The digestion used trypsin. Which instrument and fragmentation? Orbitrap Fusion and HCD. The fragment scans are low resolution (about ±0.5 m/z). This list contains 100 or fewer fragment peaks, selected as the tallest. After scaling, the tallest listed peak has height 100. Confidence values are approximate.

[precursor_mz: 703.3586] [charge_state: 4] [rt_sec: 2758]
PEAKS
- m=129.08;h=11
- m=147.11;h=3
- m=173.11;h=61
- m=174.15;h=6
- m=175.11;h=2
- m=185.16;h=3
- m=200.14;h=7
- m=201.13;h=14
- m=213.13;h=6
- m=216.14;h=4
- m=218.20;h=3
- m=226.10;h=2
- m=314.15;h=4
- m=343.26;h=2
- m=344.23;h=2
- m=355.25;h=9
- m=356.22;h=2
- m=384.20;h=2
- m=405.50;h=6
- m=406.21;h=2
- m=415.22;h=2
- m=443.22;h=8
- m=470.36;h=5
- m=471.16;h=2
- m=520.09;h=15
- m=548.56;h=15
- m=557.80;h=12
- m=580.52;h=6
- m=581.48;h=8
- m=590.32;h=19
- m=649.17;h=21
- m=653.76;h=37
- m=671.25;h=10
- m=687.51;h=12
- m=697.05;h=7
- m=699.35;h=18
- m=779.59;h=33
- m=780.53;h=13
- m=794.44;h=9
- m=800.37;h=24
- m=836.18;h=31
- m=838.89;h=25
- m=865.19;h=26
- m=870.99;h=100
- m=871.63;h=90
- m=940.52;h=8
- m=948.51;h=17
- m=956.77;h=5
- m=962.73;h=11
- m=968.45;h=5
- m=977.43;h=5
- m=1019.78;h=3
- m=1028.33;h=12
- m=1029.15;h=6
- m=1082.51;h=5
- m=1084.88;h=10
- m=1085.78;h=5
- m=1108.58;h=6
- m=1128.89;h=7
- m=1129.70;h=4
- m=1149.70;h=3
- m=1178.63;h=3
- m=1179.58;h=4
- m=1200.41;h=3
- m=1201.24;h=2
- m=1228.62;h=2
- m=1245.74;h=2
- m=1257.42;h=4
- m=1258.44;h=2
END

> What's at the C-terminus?
K (lysine).

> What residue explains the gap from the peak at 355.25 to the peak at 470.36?
It works out to 115.11, which fits aspartate (D) (residue mass 115.03).

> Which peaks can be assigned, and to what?
y1 +K at 147.11, y2 +A at 218.20, y3 +H at 355.25, y4 +D at 470.36, y6 +TQ at 699.35, y8 +LQ at 940.52, y17++ at 962.73, y18++ +M at 1028.33, y19++ +L at 1084.88, y21+++ +TE at 800.37, y22++ +D at 1257.42, y23+++ +P at 870.99, b2 +SL at 201.13, b15+++ at 548.56, b22++ at 1228.62, y1-H2O at 129.08, y2-H2O at 200.14, a2 at 173.11, y3 13C at 356.22

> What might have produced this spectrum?
1. SLPDTELMKDTARGQNLLQTQDHAK (99%)

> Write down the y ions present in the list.
y1, y2, y3, y4, y6, y8, y17, y18, y19, y21, y22 and y23.

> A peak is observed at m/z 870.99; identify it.
That peak, m/z 870.99, is y23+++: the last 23 residues (PDTELMKDTARGQNLLQTQDHAK), charge 3+.

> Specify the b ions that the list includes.
b2, b15 and b22.